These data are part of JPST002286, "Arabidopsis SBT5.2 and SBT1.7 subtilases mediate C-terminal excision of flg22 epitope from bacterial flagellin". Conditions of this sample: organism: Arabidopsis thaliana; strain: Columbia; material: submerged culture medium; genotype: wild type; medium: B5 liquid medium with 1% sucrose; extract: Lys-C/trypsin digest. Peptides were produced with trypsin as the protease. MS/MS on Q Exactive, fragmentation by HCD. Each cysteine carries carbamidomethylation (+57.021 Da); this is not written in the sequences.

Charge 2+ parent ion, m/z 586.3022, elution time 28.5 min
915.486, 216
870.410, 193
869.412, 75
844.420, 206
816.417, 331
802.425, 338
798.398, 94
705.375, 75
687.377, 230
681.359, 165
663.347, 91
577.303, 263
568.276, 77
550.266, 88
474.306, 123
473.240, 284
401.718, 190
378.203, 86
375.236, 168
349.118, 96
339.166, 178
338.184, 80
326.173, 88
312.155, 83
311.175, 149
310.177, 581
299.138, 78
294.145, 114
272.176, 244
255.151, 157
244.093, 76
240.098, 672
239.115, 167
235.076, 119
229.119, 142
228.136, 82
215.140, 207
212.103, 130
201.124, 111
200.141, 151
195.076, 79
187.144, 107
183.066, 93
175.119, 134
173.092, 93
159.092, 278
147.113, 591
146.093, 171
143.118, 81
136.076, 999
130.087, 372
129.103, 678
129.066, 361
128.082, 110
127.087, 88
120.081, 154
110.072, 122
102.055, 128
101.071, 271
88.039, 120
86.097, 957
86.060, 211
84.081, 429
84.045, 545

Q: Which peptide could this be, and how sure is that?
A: QQVETLYYK
Assignment confidence: 0.99

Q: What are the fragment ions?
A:
ion	m/z
Imm-Y	136.076
Imm-L/I	86.097
y1-H2O	129.103
b2-NH3	240.098
y1	147.113
y2	310.177
Imm-E-H2O	84.045
Imm-K-NH3	84.081
y1-NH3	130.087
y6	816.417
y3	473.240
a1	101.071
parent-H2O^2+	577.303
y5	687.377
y7	915.486
int(TL)	215.140
b7-H2O	844.420
b3-NH3	339.166
b2-H2O	239.115
b6-H2O	681.359
int(QV-CO)	200.141
int(VE)	229.119
Imm-E	102.055
int(VE-CO)	201.124
int(TL-CO)	187.144
int(TLY)	378.203
int(QV)	228.136
b3-H2O	338.184
b5-H2O	568.276

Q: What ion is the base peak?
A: The ion Imm-Y accounts for m/z 136.076: the immonium ion of tyrosine.

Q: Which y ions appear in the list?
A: y1, y2, y3, y5, y6 and y7.

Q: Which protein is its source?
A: Peroxidase 21 (PER21, Q42580, Arabidopsis thaliana), residues 48 to 56 (not unique: other genes encoding it, 4).

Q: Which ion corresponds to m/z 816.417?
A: m/z 816.417 represents y6, namely the last 6 residues (ETLYYK), charge 1+.